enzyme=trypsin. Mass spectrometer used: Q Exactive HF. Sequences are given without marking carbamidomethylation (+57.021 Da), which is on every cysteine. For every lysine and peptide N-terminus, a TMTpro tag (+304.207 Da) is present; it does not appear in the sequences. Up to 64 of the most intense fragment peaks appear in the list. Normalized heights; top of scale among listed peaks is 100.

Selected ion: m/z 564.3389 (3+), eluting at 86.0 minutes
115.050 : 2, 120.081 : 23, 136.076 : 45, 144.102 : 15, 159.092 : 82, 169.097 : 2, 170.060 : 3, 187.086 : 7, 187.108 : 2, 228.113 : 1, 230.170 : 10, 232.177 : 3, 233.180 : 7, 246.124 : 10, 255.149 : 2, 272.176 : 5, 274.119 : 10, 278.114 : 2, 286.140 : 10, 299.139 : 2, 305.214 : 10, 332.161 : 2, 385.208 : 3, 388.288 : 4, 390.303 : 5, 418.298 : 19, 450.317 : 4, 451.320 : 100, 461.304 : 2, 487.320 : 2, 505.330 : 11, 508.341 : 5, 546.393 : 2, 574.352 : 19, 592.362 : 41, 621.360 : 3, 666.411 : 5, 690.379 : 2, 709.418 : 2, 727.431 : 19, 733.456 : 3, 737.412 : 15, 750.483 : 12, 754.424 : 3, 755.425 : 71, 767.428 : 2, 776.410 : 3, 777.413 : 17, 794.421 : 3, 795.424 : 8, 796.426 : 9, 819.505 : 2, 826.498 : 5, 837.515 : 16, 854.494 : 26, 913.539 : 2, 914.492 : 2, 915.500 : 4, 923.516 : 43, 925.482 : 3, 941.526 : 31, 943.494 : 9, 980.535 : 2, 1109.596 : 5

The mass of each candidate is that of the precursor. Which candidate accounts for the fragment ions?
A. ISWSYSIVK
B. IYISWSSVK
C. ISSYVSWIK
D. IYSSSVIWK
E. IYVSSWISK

Answer: C
b and y ions matched in the spectrum: 3 for A, 2 for B, 9 for C, 5 for D and 4 for E.

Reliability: confident, 99%
Peak identities: 451.320 [y1]; 750.483 [y3]; 837.515 [y4]; 418.298 [b1]; 505.330 [b2]; 592.362 [b3]; 755.425 [b4]; 854.494 [b5]; 941.526 [b6]; 546.393 [y2-H2O]; 733.456 [y3-NH3]; 819.505 [y4-H2O]; 487.320 [b2-H2O]; 574.352 [b3-H2O]; 737.412 [b4-H2O]; 923.516 [b6-H2O]; 1109.596 [b7-H2O]; 390.303 [a1]; 727.431 [a4]; 826.498 [a5]; 169.097 [int. VS-H2O]; 187.108 [int. VS]; 246.124 [int. SW-CO]; 274.119 [int. SW]; 136.076 [imm. Y]; 159.092 [imm. W]; 305.214 [intact tag]